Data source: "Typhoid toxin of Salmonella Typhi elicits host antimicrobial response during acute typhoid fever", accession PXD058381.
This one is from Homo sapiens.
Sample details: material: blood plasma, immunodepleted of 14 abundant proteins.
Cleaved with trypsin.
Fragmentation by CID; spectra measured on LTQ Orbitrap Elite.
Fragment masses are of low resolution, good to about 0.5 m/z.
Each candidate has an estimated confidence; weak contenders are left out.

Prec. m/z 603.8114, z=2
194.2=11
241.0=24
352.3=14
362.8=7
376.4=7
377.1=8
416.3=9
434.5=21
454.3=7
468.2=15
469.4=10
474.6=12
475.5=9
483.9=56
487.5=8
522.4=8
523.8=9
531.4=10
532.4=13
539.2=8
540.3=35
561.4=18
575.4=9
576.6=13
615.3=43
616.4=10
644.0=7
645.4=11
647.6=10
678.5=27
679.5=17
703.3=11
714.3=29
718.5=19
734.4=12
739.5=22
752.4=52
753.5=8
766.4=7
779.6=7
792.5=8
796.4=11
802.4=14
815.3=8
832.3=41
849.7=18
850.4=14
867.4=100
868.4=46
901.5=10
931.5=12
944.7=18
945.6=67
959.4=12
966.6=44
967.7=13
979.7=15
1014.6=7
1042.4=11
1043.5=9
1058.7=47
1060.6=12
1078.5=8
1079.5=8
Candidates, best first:
#1 (fo)-VLVDHFGYTK [0.70]
#2 another sequence or form [0.30]
Neutral mass: 1205.608 Da
What each peak is: 241.0 b2, 434.5 y7 2+, 468.2 y4, 483.9 y8 2+, 540.3 y9 2+, 615.3 y5, 616.4 y5 isotope, 734.4 y6-H2O, 739.5 b6, 752.4 y6, 753.5 y6 isotope, 796.4 b7, 850.4 y7-NH3, 867.4 y7, 868.4 y7 isotope, 959.4 b8, 966.6 y8, 967.7 y8 isotope, 1042.4 b9-H2O, 1043.5 b9-H2O isotope, 1060.6 b9